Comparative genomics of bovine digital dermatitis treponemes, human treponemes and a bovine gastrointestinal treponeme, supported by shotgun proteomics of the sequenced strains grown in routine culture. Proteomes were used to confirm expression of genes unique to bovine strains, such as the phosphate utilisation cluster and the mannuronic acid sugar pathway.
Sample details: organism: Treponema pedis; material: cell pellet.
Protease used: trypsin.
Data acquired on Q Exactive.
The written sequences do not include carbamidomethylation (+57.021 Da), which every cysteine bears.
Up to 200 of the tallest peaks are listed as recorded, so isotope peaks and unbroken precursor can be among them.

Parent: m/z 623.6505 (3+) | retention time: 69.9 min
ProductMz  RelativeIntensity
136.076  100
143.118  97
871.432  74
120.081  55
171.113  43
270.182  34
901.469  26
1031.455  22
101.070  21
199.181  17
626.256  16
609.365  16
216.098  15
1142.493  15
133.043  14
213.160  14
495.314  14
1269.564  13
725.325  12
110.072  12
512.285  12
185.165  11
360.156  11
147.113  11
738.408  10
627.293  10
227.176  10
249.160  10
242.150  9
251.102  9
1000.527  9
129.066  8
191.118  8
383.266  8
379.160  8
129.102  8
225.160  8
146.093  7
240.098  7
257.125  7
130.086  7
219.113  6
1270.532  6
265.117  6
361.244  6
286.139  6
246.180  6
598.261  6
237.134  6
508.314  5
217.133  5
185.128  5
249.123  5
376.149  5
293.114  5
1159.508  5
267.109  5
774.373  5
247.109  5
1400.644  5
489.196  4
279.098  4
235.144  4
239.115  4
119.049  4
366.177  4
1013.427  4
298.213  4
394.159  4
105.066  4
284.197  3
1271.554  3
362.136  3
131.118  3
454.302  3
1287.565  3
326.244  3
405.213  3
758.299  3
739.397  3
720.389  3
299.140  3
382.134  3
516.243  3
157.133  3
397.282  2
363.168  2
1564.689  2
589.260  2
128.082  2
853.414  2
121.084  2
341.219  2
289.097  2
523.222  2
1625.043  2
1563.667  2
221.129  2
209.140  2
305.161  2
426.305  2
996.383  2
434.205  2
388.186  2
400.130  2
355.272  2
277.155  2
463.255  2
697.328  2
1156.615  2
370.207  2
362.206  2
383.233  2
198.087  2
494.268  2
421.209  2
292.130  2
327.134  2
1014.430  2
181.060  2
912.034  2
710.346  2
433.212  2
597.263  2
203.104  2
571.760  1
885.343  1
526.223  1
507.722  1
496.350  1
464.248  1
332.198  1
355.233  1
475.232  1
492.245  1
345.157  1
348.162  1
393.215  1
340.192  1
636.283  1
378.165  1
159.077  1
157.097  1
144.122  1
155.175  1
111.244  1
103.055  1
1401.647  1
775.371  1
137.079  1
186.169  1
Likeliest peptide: GLDYYTGVVYETFLTK (prob. 0.99)
Precursor error: +2.8 ppm
Residues whose order the peaks leave open: G1-L2, Y4-T6, G7-V8, L14-T15
Labelled peaks:
147.113 → y1
361.244 → y3
508.314 → y4
609.365 → y5
738.408 → y6
901.469 → y7
1000.527 → y8
1156.615 → y10
171.113 → b2
286.139 → b3
129.102 → y1-H2O
130.086 → y1-NH3
720.389 → y6-H2O
143.118 → a2
360.156 → int(ETF-H2O)
362.206 → int(VVY)
376.149 → int(YET-H2O)
378.165 → int(ETF)
394.159 → int(YET)
421.209 → int(YTGV)
463.255 → int(TFLT)
120.081 → imm F
136.076 → imm Y
121.084 → imm F iso1
137.079 → imm Y iso1
144.122 → a2 iso1
Apparently also in the isolation window: GLVLIAFSQYLQQCPFDEHVK (4+), giving y2 246.180, b3 270.182, b4 383.266, b5 496.350, y4 512.285, y7 871.432